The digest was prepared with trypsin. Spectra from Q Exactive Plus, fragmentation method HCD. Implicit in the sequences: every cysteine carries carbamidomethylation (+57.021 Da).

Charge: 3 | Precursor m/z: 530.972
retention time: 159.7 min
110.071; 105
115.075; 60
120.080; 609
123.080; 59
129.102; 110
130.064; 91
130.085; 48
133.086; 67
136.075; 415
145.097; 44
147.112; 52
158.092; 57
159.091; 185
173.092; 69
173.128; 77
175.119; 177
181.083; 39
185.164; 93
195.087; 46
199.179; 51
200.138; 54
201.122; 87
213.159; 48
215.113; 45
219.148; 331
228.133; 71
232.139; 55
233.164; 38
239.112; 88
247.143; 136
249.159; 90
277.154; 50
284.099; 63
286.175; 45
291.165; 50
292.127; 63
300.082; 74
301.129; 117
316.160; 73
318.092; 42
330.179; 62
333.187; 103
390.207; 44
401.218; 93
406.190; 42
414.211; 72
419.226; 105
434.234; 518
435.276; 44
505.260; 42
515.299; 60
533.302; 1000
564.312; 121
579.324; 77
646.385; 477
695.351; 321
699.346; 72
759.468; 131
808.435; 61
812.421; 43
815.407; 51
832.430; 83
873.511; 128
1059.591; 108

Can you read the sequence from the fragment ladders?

Precursor: m/z 530.972; charge: 3+; neutral mass: 1589.894 Da.

y series from the C-terminal end, starting value H2O + H+ (19.018):
y1 175.119: +156.101 = R
y2 232.139: +57.020 = G
y3 333.187: +101.048 = T
y4 434.234: +101.047 = T
y5 533.302: +99.068 = V
y6 646.385: +113.083 = L/I
y7 759.468: +113.083 = L/I
y8 873.511: +114.043 = N
y9 1059.591: +186.080 = W
From the last y ion up to MH+: 531.31 = an unresolved gap

Series: b; read from: N-terminus; start: a proton (1.007):
b2 247.143: +246.136 = perhaps F + V (order unknown)
b4 419.226: +172.083 = perhaps A + T (order unknown)
b(n) 832.430: +413.204 = an unresolved gap

Joining the ladders at b 419.226 and y 1059.591: 113.09 = L/I

Together the steps give <246.136><172.083>LWNLLVTTGR, with each open stretch written as its mass. L is written for L/I.

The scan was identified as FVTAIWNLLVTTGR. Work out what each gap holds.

246.136 Da is FV, whose residues add up to 246.137.
172.083 Da is TA, whose residues add up to 172.085.
Calculated mass 1589.893 Da; observed 1589.894 Da.

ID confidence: almost certain, 99%
Labelled peaks:
* 120.080 = Imm-F
* 145.097 = internal TA-28
* 158.092 = y1-17
* 159.091 = Imm-W
* 173.092 = internal TA
* 173.128 = internal VT-28
* 175.119 = y1
* 185.164 = internal LV-28
* 200.138 = internal NL-28
* 201.122 = internal VT
* 213.159 = internal LV
* 215.113 = y2-17
* 219.148 = a2
* 228.133 = internal NL
* 232.139 = y2
* 247.143 = b2
* 286.175 = internal TAI
* 301.129 = internal WN
* 316.160 = y3-17
* 330.179 = b3-18
* 333.187 = y3
* 401.218 = b4-18
* 414.211 = internal IWN
* 419.226 = b4
* 434.234 = y4
* 533.302 = y5
* 646.385 = y6
* 759.468 = y7
* 815.407 = b7-17
* 832.430 = b7
* 873.511 = y8
* 1059.591 = y9